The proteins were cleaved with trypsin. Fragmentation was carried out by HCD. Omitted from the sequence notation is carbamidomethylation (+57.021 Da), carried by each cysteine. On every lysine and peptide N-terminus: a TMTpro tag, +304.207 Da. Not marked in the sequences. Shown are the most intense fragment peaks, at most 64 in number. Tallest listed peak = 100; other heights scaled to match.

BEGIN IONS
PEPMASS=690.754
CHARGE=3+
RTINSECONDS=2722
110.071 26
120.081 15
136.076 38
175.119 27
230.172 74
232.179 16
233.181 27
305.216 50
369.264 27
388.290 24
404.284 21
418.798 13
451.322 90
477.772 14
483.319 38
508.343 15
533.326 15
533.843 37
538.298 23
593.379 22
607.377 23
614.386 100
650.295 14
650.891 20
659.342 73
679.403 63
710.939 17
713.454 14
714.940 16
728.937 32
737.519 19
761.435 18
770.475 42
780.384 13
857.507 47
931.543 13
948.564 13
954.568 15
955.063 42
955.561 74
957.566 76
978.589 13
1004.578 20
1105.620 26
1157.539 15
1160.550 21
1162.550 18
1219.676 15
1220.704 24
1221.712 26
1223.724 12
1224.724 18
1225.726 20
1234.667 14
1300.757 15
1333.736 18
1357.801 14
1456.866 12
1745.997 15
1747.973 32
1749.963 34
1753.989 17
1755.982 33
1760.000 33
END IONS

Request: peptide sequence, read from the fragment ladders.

Converting the precursor at m/z 690.754 (3+) to neutral mass gives 2069.240 Da.

y ladder from the C-terminus, baseline water + proton = 19.018:
y1 451.322: +432.304 = K(+304.21)
y2 614.386: +163.064 = Y
y3 713.454: +99.068 = V
y4 770.475: +57.021 = G
y5 857.507: +87.032 = S
y6 1004.578: +147.071 = F
y7 1105.620: +101.042 = T
y8 1234.667: +129.047 = E
y9 1333.736: +99.069 = V
Gap between the last y ion and the whole peptide (MH+): 736.51 = K(+304.21) with the terminal +304.21

Starting from a proton (1.007), the b series reads from the N-terminus:
b1 737.519: +736.512 = K(+304.21) with the terminal +304.21
b ion 1357.801: +620.282 = an unassigned stretch
b ion 1456.866: +99.065 = V
Spacing between the final b ion and MH+ minus water: 595.37 = a gap consistent with K(+304.21) + Y

The peptide in the match is KVETFSGVYK, at 2069.234 Da by calculation.

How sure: 99%
Peak annotations: 120.081 [imm. F] | 136.076 [imm. Y] | 305.216 [intact tag] | 369.264 [b1²⁺] | 418.798 [b2²⁺] | 451.322 [y1] | 483.319 [b3²⁺] | 533.843 [b4²⁺] | 607.377 [b5²⁺] | 614.386 [y2] | 650.891 [b6²⁺] | 679.403 [b7²⁺] | 713.454 [y3] | 728.937 [b8²⁺] | 737.519 [b1] | 770.475 [y4] | 857.507 [y5] | 1004.578 [y6] | 1105.620 [y7] | 1234.667 [y8] | 1333.736 [y9] | 1357.801 [b7] | 1456.866 [b8]